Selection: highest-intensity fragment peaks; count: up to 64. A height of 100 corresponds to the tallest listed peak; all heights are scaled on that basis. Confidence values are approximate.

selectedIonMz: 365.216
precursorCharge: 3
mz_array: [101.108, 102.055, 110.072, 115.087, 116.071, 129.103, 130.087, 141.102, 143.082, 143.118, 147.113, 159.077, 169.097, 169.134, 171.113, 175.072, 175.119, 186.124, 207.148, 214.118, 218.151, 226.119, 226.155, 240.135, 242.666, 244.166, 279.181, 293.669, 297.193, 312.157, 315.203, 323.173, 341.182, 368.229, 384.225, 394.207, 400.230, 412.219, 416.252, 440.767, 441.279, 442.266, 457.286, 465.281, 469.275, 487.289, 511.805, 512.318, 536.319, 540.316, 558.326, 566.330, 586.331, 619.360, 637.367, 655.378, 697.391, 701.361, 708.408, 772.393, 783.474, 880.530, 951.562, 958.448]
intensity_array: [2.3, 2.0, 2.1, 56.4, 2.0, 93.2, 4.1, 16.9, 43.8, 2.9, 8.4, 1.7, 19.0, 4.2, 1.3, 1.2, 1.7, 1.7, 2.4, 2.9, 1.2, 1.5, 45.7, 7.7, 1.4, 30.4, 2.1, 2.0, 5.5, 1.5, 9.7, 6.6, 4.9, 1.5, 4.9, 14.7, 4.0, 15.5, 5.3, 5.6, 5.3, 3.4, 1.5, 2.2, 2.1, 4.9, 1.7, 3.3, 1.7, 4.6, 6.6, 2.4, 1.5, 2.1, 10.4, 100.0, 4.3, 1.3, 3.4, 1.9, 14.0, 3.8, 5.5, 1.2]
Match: AAAPKPAATAPK
How sure: confident, 99%
Next best: n/a
Chemical formula: C49H84N14O14; Calculated mass: 1092.6291 Da; Explained intensity: 86%; Bonds covered: 11 of 11; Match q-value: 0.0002; Precursor neutral mass: 1092.626 Da; Residues the ladder does not order: none
Ion assignments:
| m/z | ion |
|---|---|
| 147.113 | y1 |
| 244.166 | y2 |
| 315.203 | y3 |
| 416.252 | y4 |
| 487.289 | y5 |
| 558.326 | y6 |
| 655.378 | y7 |
| 783.474 | y8 |
| 880.530 | y9 |
| 440.767 | y9++ |
| 951.562 | y10 |
| 511.805 | y11++ |
| 143.082 | b2 |
| 214.118 | b3 |
| 536.319 | b6 |
| 129.103 | y1-H2O |
| 130.087 | y1-NH3 |
| 226.155 | y2-H2O |
| 297.193 | y3-H2O |
| 469.275 | y5-H2O |
| 540.316 | y6-H2O |
| 637.367 | y7-H2O |
| 115.087 | a2 |
| 186.124 | a3 |
| 141.102 | internal AP-CO |
| 169.097 | internal AP |
| 240.135 | internal AAP |
| 341.182 | internal PAAT |
| 368.229 | internal AAPK |
| 412.219 | internal PAATA |
| 465.281 | internal PKPAA |
| 566.330 | internal PKPAAT |
| 101.108 | imm. K |

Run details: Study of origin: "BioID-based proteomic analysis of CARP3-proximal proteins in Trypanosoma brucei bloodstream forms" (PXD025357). Species of origin: Trypanosoma brucei. enzyme=trypsin. The instrument was Q Exactive. Where isotope peaks gave a fragment's charge, it was converted to its singly charged m/z.